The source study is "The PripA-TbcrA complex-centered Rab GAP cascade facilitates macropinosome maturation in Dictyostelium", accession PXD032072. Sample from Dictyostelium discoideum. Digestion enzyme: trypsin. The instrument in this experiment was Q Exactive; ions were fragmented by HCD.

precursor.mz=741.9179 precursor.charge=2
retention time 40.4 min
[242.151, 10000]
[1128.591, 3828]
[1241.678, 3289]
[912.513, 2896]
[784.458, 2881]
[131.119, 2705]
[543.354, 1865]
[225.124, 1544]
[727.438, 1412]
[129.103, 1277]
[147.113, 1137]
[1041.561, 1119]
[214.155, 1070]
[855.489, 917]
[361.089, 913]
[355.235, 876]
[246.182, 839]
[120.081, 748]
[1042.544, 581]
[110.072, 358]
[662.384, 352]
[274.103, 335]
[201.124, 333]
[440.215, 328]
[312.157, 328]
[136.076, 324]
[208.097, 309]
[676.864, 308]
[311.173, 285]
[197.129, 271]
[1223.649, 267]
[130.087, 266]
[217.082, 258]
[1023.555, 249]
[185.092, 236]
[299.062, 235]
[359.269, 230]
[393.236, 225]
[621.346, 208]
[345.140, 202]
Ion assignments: {"147.113": "y1", "246.182": "y2", "359.269": "y3", "543.354": "y5", "727.438": "y7", "784.458": "y8", "855.489": "y9", "912.513": "y10", "1041.561": "y11", "1128.591": "y12", "1241.678": "y13", "621.346": "y13^2+", "242.151": "b2", "355.235": "b3", "129.103": "y1-18", "130.087": "y1-17", "1023.555": "y11-18", "676.864": "y14-17^2+", "225.124": "b2-17", "214.155": "a2", "185.092": "internal-PS", "201.124": "internal-IS", "217.082": "internal-SE", "274.103": "internal-SEG", "345.140": "internal-SEGA"}
Candidate: IQISEGAGPSPSIVK, confident
Formula: C65H111N17O22
Theoretical neutral mass: 1481.8090 Da
Bonds covered: 11 of 14
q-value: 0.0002
Protein match: Mitochondrial substrate carrier family protein S (mcfS, Q54FE6)
Protein positions: 227-241
Neutral mass: 1481.821 Da
Order not shown by the fragments: I1-Q2, P9-S10, P11-S12